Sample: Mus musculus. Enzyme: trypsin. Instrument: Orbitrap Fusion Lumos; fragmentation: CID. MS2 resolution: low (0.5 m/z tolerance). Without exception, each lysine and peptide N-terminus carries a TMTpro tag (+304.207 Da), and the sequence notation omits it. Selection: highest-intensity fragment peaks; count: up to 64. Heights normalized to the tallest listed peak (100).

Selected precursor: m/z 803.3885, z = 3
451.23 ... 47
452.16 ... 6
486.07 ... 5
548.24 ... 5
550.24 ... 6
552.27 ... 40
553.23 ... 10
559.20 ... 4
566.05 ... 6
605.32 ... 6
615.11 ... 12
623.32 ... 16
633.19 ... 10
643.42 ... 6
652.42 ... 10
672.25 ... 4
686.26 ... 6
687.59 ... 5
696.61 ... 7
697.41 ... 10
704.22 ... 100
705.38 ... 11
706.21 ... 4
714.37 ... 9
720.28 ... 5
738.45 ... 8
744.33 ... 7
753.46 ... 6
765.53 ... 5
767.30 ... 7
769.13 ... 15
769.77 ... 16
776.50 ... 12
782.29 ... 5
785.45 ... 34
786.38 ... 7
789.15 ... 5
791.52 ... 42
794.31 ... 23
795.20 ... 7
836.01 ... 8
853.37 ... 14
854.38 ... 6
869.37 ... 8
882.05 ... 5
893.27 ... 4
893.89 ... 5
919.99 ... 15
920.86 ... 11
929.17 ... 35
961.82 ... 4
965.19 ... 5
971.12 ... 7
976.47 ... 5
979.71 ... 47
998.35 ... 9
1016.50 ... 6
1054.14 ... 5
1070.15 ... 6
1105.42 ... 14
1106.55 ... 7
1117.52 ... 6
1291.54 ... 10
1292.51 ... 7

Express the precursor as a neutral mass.
Applying (m/z − 1.00728) × 3 yields 2407.144 Da.

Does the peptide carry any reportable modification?
No modifications to list.

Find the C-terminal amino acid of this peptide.
Lysine (K).

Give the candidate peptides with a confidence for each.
{"NDNGVDGEWTYDDATK": "99%"}

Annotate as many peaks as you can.
y1 (451.23), y1 isotope (452.16), y2 (552.27), y7++ (559.20), y3-H2O (605.32), y3 (623.32), y8++ (652.42), y4-H2O (720.28), y4 (738.45), b11-H2O++ or b11-NH3++ (769.77), y11-NH3++ or y11-H2O++ (794.31), b12++ (836.01), y5 (853.37), y5 isotope (854.38), b13++ (893.27), b14-H2O++ (919.99), b14++ (929.17), b7 (976.47), b15++ (979.71), y6-H2O (998.35), y6 (1016.50), b8 (1105.42), b8 isotope (1106.55), y7 (1117.52), b9 (1291.54), b9 isotope (1292.51)

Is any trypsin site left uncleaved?
Zero missed sites.

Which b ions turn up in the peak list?
b7, b8, b9, b12, b13, b14 and b15.

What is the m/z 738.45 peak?
The peak at m/z 738.45 belongs to y4, i.e. the last 4 residues (DATK), charge 1+.

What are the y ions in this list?
y1, y2, y3, y4, y5, y6, y7 and y8.